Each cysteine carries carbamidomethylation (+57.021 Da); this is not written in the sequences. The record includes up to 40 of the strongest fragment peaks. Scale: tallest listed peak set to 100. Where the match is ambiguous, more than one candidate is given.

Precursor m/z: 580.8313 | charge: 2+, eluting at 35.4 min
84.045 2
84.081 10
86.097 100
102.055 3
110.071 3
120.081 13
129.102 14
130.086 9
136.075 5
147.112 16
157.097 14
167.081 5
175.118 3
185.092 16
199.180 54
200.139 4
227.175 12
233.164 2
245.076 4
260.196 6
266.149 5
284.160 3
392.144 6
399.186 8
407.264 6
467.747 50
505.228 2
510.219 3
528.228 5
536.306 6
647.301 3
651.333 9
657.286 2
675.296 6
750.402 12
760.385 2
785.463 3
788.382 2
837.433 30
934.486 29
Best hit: LLPSVDEFLK
Confidence: 99%
Calculated mass: 1159.6489 Da; Precursor mass error: -0.7 ppm; Cleavages seen: 8 of 9; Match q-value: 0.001; Source protein: L-seryl-tRNA(Sec) selenium transferase (selA, B5Y751); Protein positions: 16-25; Species: Coprothermobacter proteolyticus; Precursor neutral mass: 1159.648 Da; Order not fixed by the main ion series: none
Annotation: 86.10 -> Imm-L/I, 199.18 -> a2, 467.75 -> y8^2, 837.43 -> y7, 934.49 -> y8, 147.11 -> y1, 185.09 -> int PS, 157.10 -> int PS-CO, 129.10 -> y1-H2O, 120.08 -> Imm-F, 227.18 -> b2, 750.40 -> y6, 84.08 -> Imm-K-NH3, 651.33 -> y5, 130.09 -> y1-NH3, 399.19 -> int PSVD, 392.14 -> int DEF, 260.20 -> y2, 536.31 -> y4, 675.30 -> int PSVDEF, 407.26 -> y3, 266.15 -> int PSV-H2O, 528.23 -> int PSVDE, 167.08 -> int PS-H2O, 245.08 -> int DE, 284.16 -> int PSV, 102.06 -> Imm-E, 84.05 -> Imm-E-H2O, 505.23 -> int DEFL

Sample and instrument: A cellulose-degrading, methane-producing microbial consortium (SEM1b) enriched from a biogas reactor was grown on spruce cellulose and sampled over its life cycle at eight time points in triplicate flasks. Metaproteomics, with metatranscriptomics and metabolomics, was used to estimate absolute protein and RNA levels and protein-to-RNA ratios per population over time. Conditions of this sample: organism: SEM1b microbial consortium (Ruminiclostridium thermocellum, Coprothermobacter proteolyticus, Methanothermobacter thermautotrophicus and others); material: cells from culture; medium: spruce cellulose medium; time: 18 h. The proteins had been digested by trypsin. Acquisition details: instrument Q Exactive, fragmentation HCD.